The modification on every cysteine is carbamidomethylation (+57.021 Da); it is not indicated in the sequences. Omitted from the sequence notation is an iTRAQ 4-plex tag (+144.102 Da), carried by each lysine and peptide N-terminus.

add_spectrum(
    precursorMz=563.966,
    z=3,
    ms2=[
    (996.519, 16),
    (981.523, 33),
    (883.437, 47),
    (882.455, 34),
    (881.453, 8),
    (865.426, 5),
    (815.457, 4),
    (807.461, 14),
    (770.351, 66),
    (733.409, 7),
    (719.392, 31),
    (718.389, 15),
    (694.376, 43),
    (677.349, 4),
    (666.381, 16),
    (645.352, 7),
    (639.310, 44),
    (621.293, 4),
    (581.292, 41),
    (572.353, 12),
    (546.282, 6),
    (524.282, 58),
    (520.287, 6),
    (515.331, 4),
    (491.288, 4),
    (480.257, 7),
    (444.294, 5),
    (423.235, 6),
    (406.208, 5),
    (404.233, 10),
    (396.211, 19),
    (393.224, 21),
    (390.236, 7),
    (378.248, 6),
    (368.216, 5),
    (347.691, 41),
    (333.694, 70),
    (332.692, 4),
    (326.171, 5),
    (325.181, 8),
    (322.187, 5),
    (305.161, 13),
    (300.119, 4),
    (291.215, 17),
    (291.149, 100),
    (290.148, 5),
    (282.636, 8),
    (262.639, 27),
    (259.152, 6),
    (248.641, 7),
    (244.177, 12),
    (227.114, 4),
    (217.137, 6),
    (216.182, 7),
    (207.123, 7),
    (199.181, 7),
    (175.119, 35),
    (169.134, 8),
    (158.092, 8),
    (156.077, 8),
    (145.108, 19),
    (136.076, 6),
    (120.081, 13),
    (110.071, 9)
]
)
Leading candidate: NHQGLLLMDTTFR, 99%
Elemental formula: C71[13C]3H120N21[15N]O21S; Explained intensity: 63%; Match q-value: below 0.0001; Precursor neutral mass: 1688.876 Da; Residues whose order the peaks leave open: none
Identified fragments:
  291.149 b4++
  770.351 y6
  524.282 y4
  883.437 y7
  639.310 y5
  694.376 b5
  347.691 b5++
  581.292 b4
  175.119 y1
  262.639 b3++
  396.211 b2
  145.108 whole tag
  666.381 a5
  996.519 y8
  807.461 b6
  120.081 F immonium
  305.161 y2-NH3
  404.233 b6++
  110.071 H immonium
  158.092 y1-NH3
  282.636 b4-NH3++
  423.235 y3
  259.152 b1
  322.187 y2
  865.426 y7-H2O
  368.216 a2
  406.208 y3-NH3
  677.349 b5-NH3
  621.293 y5-H2O

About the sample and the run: The sample was obtained from Mus musculus. Sample conditions: material: sperm; itraq mix: Cmtm4 knockout and wild type. Digestion: trypsin. Instrument: Q Exactive.